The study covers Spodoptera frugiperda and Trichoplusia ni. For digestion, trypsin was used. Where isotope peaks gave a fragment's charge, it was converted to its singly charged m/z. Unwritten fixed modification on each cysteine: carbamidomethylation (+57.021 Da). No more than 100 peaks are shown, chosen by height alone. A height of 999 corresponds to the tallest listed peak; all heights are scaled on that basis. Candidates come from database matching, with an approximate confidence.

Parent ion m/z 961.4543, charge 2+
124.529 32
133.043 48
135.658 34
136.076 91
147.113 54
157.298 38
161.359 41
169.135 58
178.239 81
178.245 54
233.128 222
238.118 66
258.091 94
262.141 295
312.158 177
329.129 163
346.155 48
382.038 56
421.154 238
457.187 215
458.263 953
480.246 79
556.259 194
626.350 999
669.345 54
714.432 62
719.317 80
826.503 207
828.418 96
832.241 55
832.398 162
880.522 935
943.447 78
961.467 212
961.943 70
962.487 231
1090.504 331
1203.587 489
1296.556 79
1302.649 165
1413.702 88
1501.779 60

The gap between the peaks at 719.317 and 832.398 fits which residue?
That is a gap of 113.081, so it matches leucine or isoleucine (L/I) (residue mass 113.084).

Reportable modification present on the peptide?
No modifications to list.

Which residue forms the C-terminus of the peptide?
K (lysine).

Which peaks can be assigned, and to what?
[(626.350, "y_6"), (458.263, "y_4"), (1203.587, "y_11"), (1090.504, "y_10"), (262.141, "y_2"), (421.154, "b_3"), (233.128, "a_2"), (457.187, "int(PCAQ)"), (312.158, "int(PVD)"), (1302.649, "y_12"), (329.129, "int(PCA)"), (832.398, "b_7"), (828.418, "y_8"), (258.091, "int(PC)"), (136.076, "Y immonium"), (1413.702, "y_13-NH3"), (719.317, "b_6"), (1296.556, "b_11"), (480.246, "int(PAPVD)"), (943.447, "y_9"), (1501.779, "y_14"), (147.113, "y_1"), (133.043, "C(cam) immonium")]

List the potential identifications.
{"YPCAQVIFDSDPAPVDK": "99%"}